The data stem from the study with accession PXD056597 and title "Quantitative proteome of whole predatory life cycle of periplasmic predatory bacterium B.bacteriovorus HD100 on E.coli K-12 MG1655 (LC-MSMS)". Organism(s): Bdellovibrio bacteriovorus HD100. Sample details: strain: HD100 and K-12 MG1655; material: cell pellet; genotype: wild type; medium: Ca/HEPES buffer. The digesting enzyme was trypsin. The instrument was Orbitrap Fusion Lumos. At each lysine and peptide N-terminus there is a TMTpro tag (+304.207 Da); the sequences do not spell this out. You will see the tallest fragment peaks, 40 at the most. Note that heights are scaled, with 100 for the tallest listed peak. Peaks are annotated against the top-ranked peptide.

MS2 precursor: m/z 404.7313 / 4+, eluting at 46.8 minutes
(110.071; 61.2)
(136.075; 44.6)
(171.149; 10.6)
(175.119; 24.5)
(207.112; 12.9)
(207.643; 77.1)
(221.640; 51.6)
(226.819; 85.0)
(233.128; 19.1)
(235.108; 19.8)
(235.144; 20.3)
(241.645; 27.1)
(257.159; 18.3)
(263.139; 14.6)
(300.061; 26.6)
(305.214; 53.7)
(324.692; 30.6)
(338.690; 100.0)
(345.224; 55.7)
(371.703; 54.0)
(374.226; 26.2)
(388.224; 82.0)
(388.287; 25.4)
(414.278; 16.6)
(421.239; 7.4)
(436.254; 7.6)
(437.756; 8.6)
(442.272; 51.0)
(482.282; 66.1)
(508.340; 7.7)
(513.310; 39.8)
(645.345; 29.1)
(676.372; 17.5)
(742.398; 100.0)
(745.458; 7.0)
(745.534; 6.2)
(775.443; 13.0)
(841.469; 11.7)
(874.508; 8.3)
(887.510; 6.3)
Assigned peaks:
110.071: imm(H)
136.075: imm(Y)
175.119: y1
207.112: internal-AY-CO
221.640: b1 2+
235.108: internal-AY
235.144: internal-YV-CO
241.645: y4 2+
257.159: b2 2+
263.139: internal-YV
305.214: intact tag
338.690: b3 2+
345.224: y3
371.703: y6 2+
388.224: b4 2+
414.278: a1
421.239: y7 2+
437.756: b5 2+
442.272: b1
482.282: y4
513.310: b2
645.345: y5
676.372: b3
742.398: y6
775.443: b4
841.469: y7
874.508: b5
Potential peptides:
- HAYVVPYHGLR | 0.99
Calculated mass: 1614.8955 Da | Intensity explained: 75% | Bonds covered: 9 of 10 | Protein match: UDP-3-O-acyl-N-acetylglucosamine deacetylase (lpxC, Q6MKC0) | Residues: 143-153 | Neutral mass: 1614.896 Da | Residues whose order the peaks leave open: G9-L10